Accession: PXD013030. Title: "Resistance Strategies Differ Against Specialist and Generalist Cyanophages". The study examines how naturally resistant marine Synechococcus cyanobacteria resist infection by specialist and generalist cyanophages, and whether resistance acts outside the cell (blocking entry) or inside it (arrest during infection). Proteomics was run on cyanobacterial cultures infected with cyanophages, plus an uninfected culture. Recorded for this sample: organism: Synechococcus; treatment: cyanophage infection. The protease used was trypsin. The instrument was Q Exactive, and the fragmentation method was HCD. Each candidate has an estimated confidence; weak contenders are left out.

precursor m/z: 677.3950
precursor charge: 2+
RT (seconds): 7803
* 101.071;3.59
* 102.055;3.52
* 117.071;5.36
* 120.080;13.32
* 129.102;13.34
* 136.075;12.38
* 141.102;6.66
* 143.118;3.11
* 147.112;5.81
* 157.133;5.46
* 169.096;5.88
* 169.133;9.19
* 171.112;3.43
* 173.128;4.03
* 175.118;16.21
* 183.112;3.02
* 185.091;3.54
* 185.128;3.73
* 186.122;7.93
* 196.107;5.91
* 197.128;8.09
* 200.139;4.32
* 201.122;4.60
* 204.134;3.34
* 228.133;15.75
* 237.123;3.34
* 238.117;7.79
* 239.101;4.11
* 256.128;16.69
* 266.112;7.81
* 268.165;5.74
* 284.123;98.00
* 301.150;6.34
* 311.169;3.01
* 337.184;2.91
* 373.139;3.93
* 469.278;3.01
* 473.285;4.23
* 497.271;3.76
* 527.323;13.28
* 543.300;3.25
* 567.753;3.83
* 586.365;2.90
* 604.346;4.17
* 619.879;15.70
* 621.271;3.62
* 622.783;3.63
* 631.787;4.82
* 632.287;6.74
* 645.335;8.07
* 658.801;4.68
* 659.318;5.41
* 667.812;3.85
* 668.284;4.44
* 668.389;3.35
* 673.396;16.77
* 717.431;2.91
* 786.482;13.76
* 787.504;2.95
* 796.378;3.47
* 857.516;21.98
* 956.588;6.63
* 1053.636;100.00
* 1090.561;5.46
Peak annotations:
| m/z | ion |
|---|---|
| 175.118 | y1 +R |
| 473.285 | y4 +VQA |
| 586.365 | y5 +I |
| 673.396 | y6 +S |
| 786.482 | y7 +L |
| 857.516 | y8 +A |
| 956.588 | y9 +V |
| 1053.636 | y10 +P |
| 527.323 | y10^2 |
| 619.879 | y11^2 +K(+57.02) |
| 301.150 | b2 +DK(+57.02) |
| 497.271 | b4 +PV |
| 284.123 | b2-NH3 |
| 469.278 | a4 |
| 668.389 | parent-H2O^2 |
| 143.118 | internal VA-CO |
| 157.133 | internal AL-CO |
| 169.133 | internal PV-CO |
| 171.112 | internal VA |
| 173.128 | internal LS-CO |
| 183.112 | internal LS-H2O |
| 185.128 | internal AL |
| 197.128 | internal PV |
| 200.139 | internal VQ-CO |
| 201.122 | internal LS |
| 228.133 | internal VQ |
| 268.165 | internal PVA |
| 101.071 | Q immonium |
Peptide: DK(+57.02)PVALSIVQAR (fair, 70%); (+57.02)-DKPVALSIVQAR (speculative, 5%); something else (speculative, 25%)